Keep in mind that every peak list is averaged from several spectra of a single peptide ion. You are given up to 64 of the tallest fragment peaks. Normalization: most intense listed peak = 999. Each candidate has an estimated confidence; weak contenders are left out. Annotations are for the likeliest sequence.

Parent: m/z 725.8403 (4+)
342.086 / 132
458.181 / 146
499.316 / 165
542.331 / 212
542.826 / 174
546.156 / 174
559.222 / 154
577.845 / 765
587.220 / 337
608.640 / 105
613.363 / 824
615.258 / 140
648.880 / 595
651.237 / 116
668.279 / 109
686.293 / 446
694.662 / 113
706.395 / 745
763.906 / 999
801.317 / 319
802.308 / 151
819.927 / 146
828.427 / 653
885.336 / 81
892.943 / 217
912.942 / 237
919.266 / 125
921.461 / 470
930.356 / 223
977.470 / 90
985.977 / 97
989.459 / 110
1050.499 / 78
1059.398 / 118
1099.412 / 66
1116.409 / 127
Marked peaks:
- y15++, 763.906
- y12++, 613.363
- y11++, 577.845
- y14++, 706.395
- y16++, 828.427
- y13++, 648.880
- y18++, 921.461
- b7, 686.293
- b6, 587.220
- b8, 801.317
- y18-NH3++, 912.942
- b9, 930.356
- y17++, 892.943
- y10++, 542.331
- y10++ isotope, 542.826
- a6, 559.222
- b8 isotope, 802.308
- b5, 458.181
- b11, 1116.409
- b10, 1059.398
- b7-H2O, 668.279
- y19++, 985.977
- y19-NH3++, 977.470
- y20++, 1050.499
Proposed peptide: AAGEEEVDEEGEEDDAAASLRPGVTVVR 99%
Elemental formula: C118H190N34O51 | Calculated mass: 2899.3319 Da | Protein: Rubisco accumulation factor 1, chloroplastic (RAF1, B4FR29) | Residues: 282-309

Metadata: Sample organism: Zea mays. Dissociation method: CID.